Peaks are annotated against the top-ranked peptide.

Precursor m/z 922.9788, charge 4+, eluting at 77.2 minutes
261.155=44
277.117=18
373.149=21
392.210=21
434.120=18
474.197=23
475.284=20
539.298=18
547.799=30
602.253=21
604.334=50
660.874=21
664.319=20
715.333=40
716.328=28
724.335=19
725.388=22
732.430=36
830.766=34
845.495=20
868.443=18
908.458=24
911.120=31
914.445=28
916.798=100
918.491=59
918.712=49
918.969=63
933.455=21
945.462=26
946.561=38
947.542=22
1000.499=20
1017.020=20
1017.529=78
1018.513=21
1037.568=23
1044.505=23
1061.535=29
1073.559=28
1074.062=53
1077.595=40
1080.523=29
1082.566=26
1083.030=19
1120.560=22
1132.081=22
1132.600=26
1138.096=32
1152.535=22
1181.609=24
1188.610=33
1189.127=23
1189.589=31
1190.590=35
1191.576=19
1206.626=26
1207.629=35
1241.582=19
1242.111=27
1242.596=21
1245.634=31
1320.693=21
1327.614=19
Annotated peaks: 392.210 [y4]; 933.455 [y8]; 1061.535 [y9 +Q]; 1190.590 [y10 +E]; 1327.614 [y11 +H]; 664.319 [y11 2+]; 1120.560 [y19 2+]; 1241.582 [y21 2+ +LE]; 547.799 [b10 2+]; 604.334 [b11 2+ +I]; 660.874 [b12 2+ +L]; 725.388 [b13 2+ +E]; 1082.566 [b19 2+]; 1132.081 [b20 2+ +V]; 1181.609 [b31 3+]; 1044.505 [y9-NH3]; 539.298 [b10-NH3 2+]; 908.458 [b16-NH3 2+]; 1017.020 [b18-H2O 2+]; 1017.529 [b18-NH3 2+]; 1073.559 [b19-H2O 2+]; 1074.062 [b19-NH3 2+]; 918.491 [parent-H2O 4+]; 918.712 [parent-NH3 4+]; 918.969 [parent-NH3 4+ isotope]
Best match: LTDTLGRLSHILEMDHFALVVHEQIQYHSTGK
P(correct): 0.90
Formula: C164H258N46O49S | Monoisotopic mass: 3687.8831 Da | Mass error: +0.8 ppm | Matched intensity: 42% | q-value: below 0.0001 | Protein: Cystathionine beta-synthase (CBS, P35520) | Residues: 492-523 | Species: Homo sapiens | Measured neutral mass: 3687.886 Da | Order not shown by the fragments: L1-H10, M14-L19, I25-H28, S29-G31

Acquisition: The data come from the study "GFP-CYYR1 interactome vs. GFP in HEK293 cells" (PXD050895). Derived from Homo sapiens. The sample: strain: HEK293; material: cell lysate; extract: GFP-Trap affinity pull-down. The digesting enzyme was trypsin. Spectra from Q Exactive HF-X, fragmentation method HCD.